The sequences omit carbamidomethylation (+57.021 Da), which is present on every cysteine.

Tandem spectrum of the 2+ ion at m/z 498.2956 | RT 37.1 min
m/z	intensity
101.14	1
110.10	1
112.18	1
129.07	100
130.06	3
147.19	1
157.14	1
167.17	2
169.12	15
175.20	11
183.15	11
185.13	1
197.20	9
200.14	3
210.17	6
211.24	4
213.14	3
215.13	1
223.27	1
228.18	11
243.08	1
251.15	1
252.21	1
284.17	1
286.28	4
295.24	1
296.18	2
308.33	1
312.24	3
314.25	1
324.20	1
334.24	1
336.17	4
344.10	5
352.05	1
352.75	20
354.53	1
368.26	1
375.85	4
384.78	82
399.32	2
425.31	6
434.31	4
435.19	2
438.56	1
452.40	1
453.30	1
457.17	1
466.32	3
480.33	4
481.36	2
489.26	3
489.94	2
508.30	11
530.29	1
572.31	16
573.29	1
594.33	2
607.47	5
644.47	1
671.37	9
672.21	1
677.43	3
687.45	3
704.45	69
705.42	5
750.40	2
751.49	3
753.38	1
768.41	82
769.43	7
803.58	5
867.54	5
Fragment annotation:
  175.20 y1
  200.14 a2
  210.17 b2-H2O
  228.18 b2
  312.24 y2
  336.17 y5^2
  384.78 y6^2
  425.31 y3
  434.31 y7^2
  489.26 parent-H2O^2
  572.31 y4
  573.29 y4+i
  671.37 y5
  672.21 y5+i
  750.40 y6-H2O
  751.49 y6-NH3
  768.41 y6
  769.43 y6+i
  803.58 b7-H2O
  867.54 y7
Shortlist: {"KVPVM(ox)IHR": "99%"}
Elemental formula: C44H78N14O10S
Theoretical neutral mass: 994.5746 Da
Matched intensity: 45%
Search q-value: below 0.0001
Measured neutral mass: 994.577 Da
Stretches of unproven order: none

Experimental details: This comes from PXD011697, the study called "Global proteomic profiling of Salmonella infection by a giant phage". Biological source: Salmonella phage SPN3US. The sample: material: cells; medium: M9CA medium with glucose. Digestion was done with trypsin. The instrument used was Orbitrap Fusion Lumos. Fragment m/z values are accurate only to about 0.5.